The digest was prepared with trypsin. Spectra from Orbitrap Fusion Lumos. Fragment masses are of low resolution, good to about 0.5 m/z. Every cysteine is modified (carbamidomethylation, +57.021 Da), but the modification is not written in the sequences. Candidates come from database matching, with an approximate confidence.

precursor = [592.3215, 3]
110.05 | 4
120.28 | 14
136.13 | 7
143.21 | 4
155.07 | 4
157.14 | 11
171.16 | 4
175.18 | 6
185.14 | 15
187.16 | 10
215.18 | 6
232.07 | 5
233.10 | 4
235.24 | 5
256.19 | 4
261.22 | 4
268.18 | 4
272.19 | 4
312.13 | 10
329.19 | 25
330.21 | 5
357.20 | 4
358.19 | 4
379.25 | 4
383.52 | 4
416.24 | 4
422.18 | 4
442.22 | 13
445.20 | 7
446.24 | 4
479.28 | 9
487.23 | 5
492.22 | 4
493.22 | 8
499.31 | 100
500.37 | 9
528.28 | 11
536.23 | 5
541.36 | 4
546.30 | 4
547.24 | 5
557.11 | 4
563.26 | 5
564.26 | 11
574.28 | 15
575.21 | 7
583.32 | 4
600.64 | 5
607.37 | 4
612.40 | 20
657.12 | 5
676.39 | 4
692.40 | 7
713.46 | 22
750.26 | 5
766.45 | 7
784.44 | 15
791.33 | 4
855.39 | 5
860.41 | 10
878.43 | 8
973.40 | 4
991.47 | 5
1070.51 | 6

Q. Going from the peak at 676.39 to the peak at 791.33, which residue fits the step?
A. The residue matching the gap of 114.94 is aspartate (D), residue mass 115.03.

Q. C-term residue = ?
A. It is arginine (R).

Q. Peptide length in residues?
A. Residues: 17.

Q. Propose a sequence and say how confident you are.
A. LAACFLDSLATLGLPGR (prob. 99%)

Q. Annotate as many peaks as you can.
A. 120.28 is immonium F, 157.14 is a2 or y1-H2O, 175.18 is y1, 185.14 is b2, 232.07 is y2, 256.19 is b3, 312.13 is y3-NH3, 329.19 is y3, 357.20 is y7²⁺, 416.24 is b4, 442.22 is y4, 493.22 is y10²⁺, 499.31 is y5, 500.37 is y5 13C, 563.26 is b5, 612.40 is y6, 676.39 is b6, 713.46 is y7, 766.45 is y8-H2O, 784.44 is y8, 791.33 is b7, 860.41 is b8-H2O, 878.43 is b8, 991.47 is b9

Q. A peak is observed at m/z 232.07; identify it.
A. The annotation at m/z 232.07 is y2, which stands for the last 2 residues (GR), charge 1+.